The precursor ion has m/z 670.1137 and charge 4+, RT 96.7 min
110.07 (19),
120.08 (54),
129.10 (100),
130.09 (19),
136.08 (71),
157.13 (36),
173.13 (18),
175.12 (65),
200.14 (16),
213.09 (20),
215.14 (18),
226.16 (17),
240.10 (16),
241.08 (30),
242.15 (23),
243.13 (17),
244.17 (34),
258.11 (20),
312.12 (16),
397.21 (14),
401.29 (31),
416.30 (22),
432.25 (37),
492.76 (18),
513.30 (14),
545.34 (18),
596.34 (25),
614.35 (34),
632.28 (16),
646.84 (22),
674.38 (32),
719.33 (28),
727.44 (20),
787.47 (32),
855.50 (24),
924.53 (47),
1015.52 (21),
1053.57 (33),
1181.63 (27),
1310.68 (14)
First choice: AKLEATLQEEAAIQQEHLEELKR
Match confidence: 99%
Molecular formula: C115H193N33O40; Error: +6.5 ppm; Source protein: Mitochondrial proton/calcium exchanger protein (Letm1, Q9Z2I0); Residues: 463-485; Species: Mus musculus
Fragment matches: 110.07 Imm-H, 175.12 y1, 200.14 b2, 416.30 y3, 513.30 b5, 545.34 y4, 596.34 b6-H2O, 614.35 b6, 646.84 y10-NH3++, 674.38 y5, 727.44 b7, 787.47 y6, 855.50 b8, 924.53 y7, 1053.57 y8, 1181.63 y9

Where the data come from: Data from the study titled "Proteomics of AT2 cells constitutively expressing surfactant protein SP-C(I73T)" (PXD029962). Taxonomy: Mus musculus. Experimental condition: strain: C57BL/6J; material: isolated lung alveolar type 2 cells; genotype: Sftpc I73T knock-in with Emc3 deletion in AT2 cells (I73T/CreERT;Emc3 flox/flox). Proteins were proteolysed with trypsin. Tandem mass spectra were obtained on Q Exactive HF by means of HCD fragmentation.